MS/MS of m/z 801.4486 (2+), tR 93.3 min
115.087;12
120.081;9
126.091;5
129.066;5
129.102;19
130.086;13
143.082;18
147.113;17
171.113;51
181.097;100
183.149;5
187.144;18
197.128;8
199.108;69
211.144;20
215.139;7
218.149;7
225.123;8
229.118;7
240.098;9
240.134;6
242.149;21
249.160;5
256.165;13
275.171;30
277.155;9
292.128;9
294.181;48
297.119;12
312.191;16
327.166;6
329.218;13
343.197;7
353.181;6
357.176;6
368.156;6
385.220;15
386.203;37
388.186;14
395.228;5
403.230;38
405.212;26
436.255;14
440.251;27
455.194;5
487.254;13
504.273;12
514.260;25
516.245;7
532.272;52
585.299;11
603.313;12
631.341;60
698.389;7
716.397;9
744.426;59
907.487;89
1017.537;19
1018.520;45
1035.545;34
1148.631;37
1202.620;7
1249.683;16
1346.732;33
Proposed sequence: AAIPTIQYLVEQGAK
Reliability: moderate, 80%
Other contenders: AALPTIQYLVEQGAK (very weak, 15%)
The I/L forms fit the peaks equally well.
Identified fragments for the first candidate:
| m/z | ion |
|---|---|
| 115.087 | a2 |
| 129.066 | internal GA |
| 129.102 | y1-18 |
| 130.086 | y1-17 |
| 143.082 | b2 |
| 147.113 | y1 |
| 171.113 | internal PT-28 |
| 181.097 | internal PT-18 |
| 183.149 | internal IP-28 |
| 187.144 | internal TI-28 |
| 197.128 | internal TI-18 |
| 199.108 | internal PT |
| 211.144 | internal IP |
| 215.139 | internal TI |
| 218.149 | y2 |
| 229.118 | internal VE |
| 242.149 | internal IQ |
| 249.160 | internal YL-28 |
| 256.165 | b3 |
| 275.171 | y3 |
| 277.155 | internal YL |
| 292.128 | internal QY |
| 294.181 | internal IPT-18 |
| 312.191 | internal IPT |
| 343.197 | internal TIQ |
| 357.176 | internal VEQ |
| 385.220 | y4-18 |
| 386.203 | y4-17 |
| 403.230 | y4 |
| 405.212 | internal IQY |
| 436.255 | b5-18 |
| 440.251 | internal PTIQ |
| 514.260 | y5-18 |
| 532.272 | y5 |
| 603.313 | internal PTIQY |
| 631.341 | y6 |
| 716.397 | internal PTIQYL |
| 744.426 | y7 |
| 907.487 | y8 |
| 1017.537 | y9-18 |
| 1018.520 | y9-17 |
| 1035.545 | y9 |
| 1148.631 | y10 |
| 1249.683 | y11 |
| 1346.732 | y12 |

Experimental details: In terms of species, the sample is from Priestia megaterium NBRC 15308 = ATCC 14581. Proteomic analysis of Priestia megaterium cells on a Q Exactive mass spectrometer. Conditions of this sample: strain: NBRC 15308 (ATCC 14581). The proteins had been digested by trypsin. Data acquired on Q Exactive.